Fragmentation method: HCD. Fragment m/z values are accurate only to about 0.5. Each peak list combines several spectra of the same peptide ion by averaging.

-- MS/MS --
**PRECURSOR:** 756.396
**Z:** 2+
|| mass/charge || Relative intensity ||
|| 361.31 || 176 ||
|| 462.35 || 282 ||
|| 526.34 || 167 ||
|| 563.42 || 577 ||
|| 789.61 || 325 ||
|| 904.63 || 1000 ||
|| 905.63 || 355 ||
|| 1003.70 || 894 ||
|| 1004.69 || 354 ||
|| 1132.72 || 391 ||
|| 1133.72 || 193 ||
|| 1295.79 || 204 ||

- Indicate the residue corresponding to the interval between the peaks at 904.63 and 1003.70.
  The interval measures 99.07 and matches valine (V), residue mass 99.07.

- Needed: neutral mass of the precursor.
  1510.777 Da, the result of (m/z minus 1.00728) times 2.

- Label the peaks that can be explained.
  361.31 = y3, 462.35 = y4, 563.42 = y5, 789.61 = y7, 904.63 = y8, 1003.70 = y9, 1132.72 = y10, 1295.79 = y11, 905.63 = y8 M+1, 1004.69 = y9 M+1, 1133.72 = y10 M+1

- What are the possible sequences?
  TDYEVDLITTLTK - 99%

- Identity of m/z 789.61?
  The signal at m/z 789.61 corresponds to y7, namely the last 7 residues (LITTLTK), charge 1+.